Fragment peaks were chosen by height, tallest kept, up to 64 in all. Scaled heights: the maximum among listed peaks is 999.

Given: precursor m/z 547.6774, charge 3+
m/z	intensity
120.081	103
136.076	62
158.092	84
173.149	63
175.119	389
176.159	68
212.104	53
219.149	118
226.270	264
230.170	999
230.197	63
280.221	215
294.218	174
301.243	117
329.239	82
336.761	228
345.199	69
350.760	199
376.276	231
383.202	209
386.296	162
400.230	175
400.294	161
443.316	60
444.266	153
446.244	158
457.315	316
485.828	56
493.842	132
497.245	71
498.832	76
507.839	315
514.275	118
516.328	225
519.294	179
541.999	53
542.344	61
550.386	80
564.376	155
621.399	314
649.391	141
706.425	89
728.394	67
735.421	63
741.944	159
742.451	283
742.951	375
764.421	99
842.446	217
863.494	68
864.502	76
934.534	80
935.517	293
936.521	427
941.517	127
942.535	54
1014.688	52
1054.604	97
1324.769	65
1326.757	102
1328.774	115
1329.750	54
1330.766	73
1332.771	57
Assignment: [+229.1629]-K[+229.1629]LVNTINPGAR
Certainty: near certain, 99%
Modified residues: a TMT 6/10/11-plex tag on the N-terminus and a TMT 6/10/11-plex tag on K1
Chemical formula: C67[13C]8H131N19[15N]2O19
Calculated monoisotopic mass: 1640.0139 Da
Precursor mass error: -2.2 ppm
Bond coverage: 8 of 10
Protein: Regulator of nonsense transcripts 1 (UPF1, Q92900)
Protein positions: 929-939
Organism: Homo sapiens
Precursor neutral mass: 1640.010 Da
Fragment ions:
175.119 → y1
400.230 → y4
514.275 → y5
728.394 → y7
842.446 → y8
941.517 → y9
1054.604 → y10
294.218 → b1 2+
350.760 → b2 2+
400.294 → b3 2+
457.315 → b4 2+
507.839 → b5 2+
564.376 → b6 2+
621.399 → b7 2+
158.092 → y1-NH3
383.202 → y4-NH3
497.245 → y5-NH3
519.294 → y10-NH3 2+
498.832 → b5-H2O 2+
541.999 → p-NH3 3+
230.170 → tag ion

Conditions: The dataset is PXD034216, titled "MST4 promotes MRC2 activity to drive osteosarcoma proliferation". Sample from Homo sapiens. Conditions of this sample: strain: SaOS-2; material: osteosarcoma cells; tmt mix: MST4 overexpression and empty vector control, three replicates each. Proteins were cut into peptides with trypsin. Fragmentation was carried out by HCD, with Orbitrap Fusion as the instrument.